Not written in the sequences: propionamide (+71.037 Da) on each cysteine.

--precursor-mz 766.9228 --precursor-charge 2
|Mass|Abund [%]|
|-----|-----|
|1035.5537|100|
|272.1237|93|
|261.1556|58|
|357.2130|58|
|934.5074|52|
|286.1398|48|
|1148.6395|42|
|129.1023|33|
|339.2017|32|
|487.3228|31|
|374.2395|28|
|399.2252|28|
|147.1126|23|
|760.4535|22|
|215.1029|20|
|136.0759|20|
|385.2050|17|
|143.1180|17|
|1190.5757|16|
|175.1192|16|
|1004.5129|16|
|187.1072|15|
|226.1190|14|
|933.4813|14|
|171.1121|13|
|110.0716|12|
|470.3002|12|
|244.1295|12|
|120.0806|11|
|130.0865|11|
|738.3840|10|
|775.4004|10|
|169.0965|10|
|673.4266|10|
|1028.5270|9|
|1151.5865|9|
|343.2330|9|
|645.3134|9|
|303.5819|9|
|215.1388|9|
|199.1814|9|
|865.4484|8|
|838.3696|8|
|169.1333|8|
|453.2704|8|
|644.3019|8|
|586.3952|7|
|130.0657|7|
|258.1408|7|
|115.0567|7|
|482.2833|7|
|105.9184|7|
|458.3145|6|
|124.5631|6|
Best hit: VDGLLTCSSVLINK (very strong)
Molecular formula: C66H117N17O22S | Calculated mass: 1531.8280 Da | Precursor mass error: +2.0 ppm | Intensity explained: 71% | Bonds covered: 12 of 13 | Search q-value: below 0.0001 | Source protein: N(G),N(G)-dimethylarginine dimethylaminohydrolase 1 (DDAH1, P56965) | Residues: 268-281 | Protein's organism: Bos taurus | Precursor neutral mass: 1531.831 Da | Stretches of unproven order: V1-D2
Peak identities:
ion	m/z
y9	1035.5537
b3	272.1237
y2	261.1556
y3-NH3	357.2130
y8	934.5074
internal-DGL	286.1398
y10	1148.6395
y1-H2O	129.1023
y4	487.3228
y3	374.2395
internal-DGLL	399.2252
y1	147.1126
y7	760.4535
b2	215.1029
b4	385.2050
internal-GL-CO	143.1180
a2	187.1072
internal-GL	171.1121
y4-NH3	470.3002
a3	244.1295
y1-NH3	130.0865
y6	673.4266
b10-H2O	1028.5270
internal-LT	215.1388
y5	586.3952

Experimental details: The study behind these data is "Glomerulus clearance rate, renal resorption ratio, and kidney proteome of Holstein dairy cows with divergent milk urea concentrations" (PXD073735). Derived from Bos taurus. Protease: trypsin. MS/MS acquired on Q Exactive HF.